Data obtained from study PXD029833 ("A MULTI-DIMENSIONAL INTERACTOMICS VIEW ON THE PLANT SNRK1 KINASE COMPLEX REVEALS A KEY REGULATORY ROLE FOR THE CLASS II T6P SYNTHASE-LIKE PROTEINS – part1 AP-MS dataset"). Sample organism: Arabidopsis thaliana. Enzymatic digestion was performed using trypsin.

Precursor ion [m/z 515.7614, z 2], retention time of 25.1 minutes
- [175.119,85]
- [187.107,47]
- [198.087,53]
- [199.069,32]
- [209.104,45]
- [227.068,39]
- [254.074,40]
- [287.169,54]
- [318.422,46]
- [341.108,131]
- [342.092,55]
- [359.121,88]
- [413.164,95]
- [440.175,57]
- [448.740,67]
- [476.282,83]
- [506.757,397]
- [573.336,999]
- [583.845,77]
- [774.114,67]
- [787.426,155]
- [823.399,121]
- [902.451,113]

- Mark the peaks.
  [(175.119, "y1 +R"), (476.282, "y4 +STL"), (573.336, "y5 +P"), (287.169, "y5²⁺"), (787.426, "y7 +DV"), (902.451, "y8 +D"), (359.121, "b3 +QDD"), (227.068, "b2-NH3"), (341.108, "b3-H2O"), (342.092, "b3-NH3"), (440.175, "b4-H2O"), (506.757, "precursor-H2O²⁺")]

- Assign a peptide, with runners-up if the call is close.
    QDDVPSTLR, very strong